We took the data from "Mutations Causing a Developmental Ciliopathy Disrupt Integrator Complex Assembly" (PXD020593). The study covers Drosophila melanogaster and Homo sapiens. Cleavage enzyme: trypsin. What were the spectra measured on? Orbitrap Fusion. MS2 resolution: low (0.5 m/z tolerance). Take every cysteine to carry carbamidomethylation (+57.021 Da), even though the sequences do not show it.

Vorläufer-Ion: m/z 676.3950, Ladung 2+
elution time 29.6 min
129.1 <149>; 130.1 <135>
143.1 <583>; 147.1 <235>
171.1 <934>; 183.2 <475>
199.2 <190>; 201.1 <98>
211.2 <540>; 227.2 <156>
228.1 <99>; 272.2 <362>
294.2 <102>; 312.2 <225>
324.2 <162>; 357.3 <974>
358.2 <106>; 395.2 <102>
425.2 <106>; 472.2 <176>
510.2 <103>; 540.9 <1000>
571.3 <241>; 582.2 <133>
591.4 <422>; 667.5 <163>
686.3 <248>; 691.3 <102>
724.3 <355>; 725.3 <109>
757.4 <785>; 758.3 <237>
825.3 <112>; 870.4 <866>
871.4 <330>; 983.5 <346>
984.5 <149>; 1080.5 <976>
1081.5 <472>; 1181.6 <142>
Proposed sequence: AVTPLLADVDPLK
Confidence: near certain, 99%
Modifications: none; Molecular formula: C62H106N14O19; Monoisotopic mass: 1350.7759 Da; Share of listed intensity explained: 75%; Observed mass: 1350.775 Da; Stretches of unproven order: A1-V2, P11-L12
Peaks accounted for: 129.1 (y1-H2O); 143.1 (a2); 147.1 (y1); 171.1 (b2); 272.2 (b3); 357.3 (y3); 358.2 (y3 isotope); 472.2 (y4); 540.9 (y10 2+); 571.3 (y5); 591.4 (y11 2+); 667.5 (prec-H2O 2+); 686.3 (y6); 757.4 (y7); 758.3 (y7 isotope); 870.4 (y8); 871.4 (y8 isotope); 983.5 (y9); 984.5 (y9 isotope); 1080.5 (y10); 1081.5 (y10 isotope); 1181.6 (y11)